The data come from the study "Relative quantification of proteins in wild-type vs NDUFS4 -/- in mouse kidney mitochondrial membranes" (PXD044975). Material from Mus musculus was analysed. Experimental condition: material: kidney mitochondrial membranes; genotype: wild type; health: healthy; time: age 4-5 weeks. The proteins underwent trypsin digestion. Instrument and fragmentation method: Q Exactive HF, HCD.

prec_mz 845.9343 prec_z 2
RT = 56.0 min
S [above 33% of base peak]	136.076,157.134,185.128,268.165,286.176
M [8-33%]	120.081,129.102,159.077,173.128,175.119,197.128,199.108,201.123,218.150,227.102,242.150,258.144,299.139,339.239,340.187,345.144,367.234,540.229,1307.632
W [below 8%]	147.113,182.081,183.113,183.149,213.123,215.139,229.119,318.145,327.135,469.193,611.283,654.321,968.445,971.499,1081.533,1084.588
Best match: SAVLEDDKLLVYYY (fairly high)
Modified residues: none; Chemical formula: C80H119N15O25; Calculated monoisotopic mass: 1689.8502 Da; Error: +2.3 ppm; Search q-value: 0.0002; Organism: Mus musculus; Neutral mass: 1689.854 Da; Peptide ends: one end was not made by the enzyme
Annotated peaks: 136.08: Imm-Y, 159.08: b2, 182.08: y1, 258.14: b3, 327.14: y2-H2O, 345.14: y2, 971.50: b9, 1084.59: b10